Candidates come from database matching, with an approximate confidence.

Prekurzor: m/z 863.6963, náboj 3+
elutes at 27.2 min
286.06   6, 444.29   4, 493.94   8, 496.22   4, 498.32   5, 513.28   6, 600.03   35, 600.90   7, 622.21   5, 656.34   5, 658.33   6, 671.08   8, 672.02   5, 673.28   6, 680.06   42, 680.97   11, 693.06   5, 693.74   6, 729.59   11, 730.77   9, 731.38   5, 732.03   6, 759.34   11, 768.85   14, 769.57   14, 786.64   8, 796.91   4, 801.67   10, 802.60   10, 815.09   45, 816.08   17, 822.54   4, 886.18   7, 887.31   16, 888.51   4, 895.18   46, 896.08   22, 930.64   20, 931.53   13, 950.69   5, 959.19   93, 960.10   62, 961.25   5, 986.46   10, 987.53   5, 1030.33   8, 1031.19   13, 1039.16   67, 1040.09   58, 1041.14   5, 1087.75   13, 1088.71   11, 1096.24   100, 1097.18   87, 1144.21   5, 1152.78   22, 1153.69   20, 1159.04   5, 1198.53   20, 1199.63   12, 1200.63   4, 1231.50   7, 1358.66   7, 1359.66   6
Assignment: ADVLNC(cam)GAC(cam)GNVC(cam)PDVQTC(cam)HEGR - 99%
Molecular formula: C100H161N35O38S4 | Theoretical neutral mass: 2588.0625 Da | Precursor error: +1.8 ppm | Bond coverage: 16 of 22 | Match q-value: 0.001 | Protein: Lipoprotein (MXAN_6577, Q1CY24)
Ions assigned: 286.06: b3, 444.29: y7(2+), 493.94: y8(2+), 496.22: b5-17, 498.32: y4, 513.28: b5, 600.03: y10(2+), 656.34: b6-17, 658.33: y5, 673.28: b6, 680.06: y11(2+), 693.06: y18(3+), 729.59: y12(2+), 759.34: y6, 768.85: y20(3+), 786.64: y13(2+), 815.09: y14(2+), 887.31: y7, 895.18: y15(2+), 930.64: y16(2+), 959.19: y17(2+), 986.46: y8, 987.53: y8 isotope, 1039.16: y18(2+), 1096.24: y19(2+), 1152.78: y20(2+), 1198.53: y10, 1199.63: y10 isotope, 1231.50: b12, 1358.66: y11, 1359.66: y11 isotope

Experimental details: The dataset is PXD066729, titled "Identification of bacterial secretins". Conditions of this sample: organism: Microcoleus autumnalis (Phormidium autumnale); material: cell envelope. Peptides were produced with trypsin as the protease. Fragmentation: CID; instrument: LTQ Orbitrap Elite. Fragment masses are of low resolution, good to about 0.5 m/z.